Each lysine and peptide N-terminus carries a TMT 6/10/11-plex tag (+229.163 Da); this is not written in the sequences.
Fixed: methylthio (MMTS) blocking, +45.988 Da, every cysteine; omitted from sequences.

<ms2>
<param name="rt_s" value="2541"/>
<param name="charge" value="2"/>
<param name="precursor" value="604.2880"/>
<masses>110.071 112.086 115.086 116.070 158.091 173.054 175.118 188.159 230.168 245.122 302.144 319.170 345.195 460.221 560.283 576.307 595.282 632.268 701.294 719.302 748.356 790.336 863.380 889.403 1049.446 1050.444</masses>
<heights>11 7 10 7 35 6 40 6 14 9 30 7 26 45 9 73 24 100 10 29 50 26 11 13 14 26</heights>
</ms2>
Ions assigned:
112.086 R-NH3 immonium
158.091 y1-NH3
173.054 int. DG
175.118 y1
230.168 whole tag
245.122 y2-NH3
302.144 y3-NH3
319.170 y3
345.195 b1
460.221 b2
576.307 y6
595.282 p-H2O^2+
632.268 b4
701.294 b5-H2O
719.302 b5
748.356 y8
790.336 b6
863.380 y9
889.403 b7
Match: DDGDSAVGSR
Reliability: 0.99
Elemental formula: C44[13C]4H79N14[15N]O21
Precursor error: -5.4 ppm
Bond coverage: 7 of 9
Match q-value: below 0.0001
Order not shown by the fragments: G3-D4, G8-S9

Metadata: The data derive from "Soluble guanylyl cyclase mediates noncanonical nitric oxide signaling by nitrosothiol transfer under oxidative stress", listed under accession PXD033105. The study covers Mus musculus and Rattus norvegicus. The enzyme used for digestion was trypsin. Measurements were performed with Q Exactive HF as the instrument.